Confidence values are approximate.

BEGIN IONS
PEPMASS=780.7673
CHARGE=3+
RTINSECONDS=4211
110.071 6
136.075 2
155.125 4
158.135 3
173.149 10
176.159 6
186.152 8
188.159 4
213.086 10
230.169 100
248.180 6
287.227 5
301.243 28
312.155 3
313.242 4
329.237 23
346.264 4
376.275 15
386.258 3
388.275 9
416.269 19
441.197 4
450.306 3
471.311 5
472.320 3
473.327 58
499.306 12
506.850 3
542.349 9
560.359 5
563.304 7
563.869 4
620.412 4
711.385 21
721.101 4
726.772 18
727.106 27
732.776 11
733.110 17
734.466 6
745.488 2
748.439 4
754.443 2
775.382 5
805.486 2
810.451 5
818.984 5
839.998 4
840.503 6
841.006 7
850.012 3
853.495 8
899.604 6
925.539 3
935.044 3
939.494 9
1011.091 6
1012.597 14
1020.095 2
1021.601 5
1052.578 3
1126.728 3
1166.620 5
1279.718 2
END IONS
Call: (+229.16)-VSM(+15.99)PDVELNLK(+229.16)S(+79.97)PK(+229.16)
Confidence in the match: 99%
Mods: a TMT 6/10/11-plex tag on the N-terminus, oxidation on M3, a TMT 6/10/11-plex tag on K11, phosphorylation on S12 and a TMT 6/10/11-plex tag on K14
Elemental formula: C92[13C]12H178N20[15N]3O32PS
Precursor mass error: +0.9 ppm
Cleavages seen: 6 of 13
Precursor neutral mass: 2339.280 Da
What each peak is: intact tag at 230.169, a1+ at 301.243, y3-NH3++ at 312.155, b1+ at 329.237, y1+ at 376.275, a2+ at 388.275, b2+ at 416.269, internal-PDVE at 441.197, y4-H3PO4++ at 450.306, y2+ at 473.327, b3-CH4SO+ at 499.306, y5-H3PO4++ at 506.850, y3-H3PO4+ at 542.349, b3+ at 563.304, y6-H3PO4++ at 563.869, y7-H3PO4++ at 620.412, b5-CH4SO+ at 711.385, y9-H3PO4++ at 734.466, b5+ at 775.382, b6-CH4SO+ at 810.451, y11-H3PO4++ at 840.503, y11-H3PO4++ iso1 at 841.006, y4-H3PO4+ at 899.604, b7-CH4SO+ at 939.494, b8-CH4SO+ at 1052.578, y6-H3PO4+ at 1126.728, b9-CH4SO+ at 1166.620

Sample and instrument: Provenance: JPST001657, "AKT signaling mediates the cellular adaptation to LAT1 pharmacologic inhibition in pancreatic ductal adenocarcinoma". Taxon: Homo sapiens. Digestion of the proteins employed trypsin. Run on Q Exactive.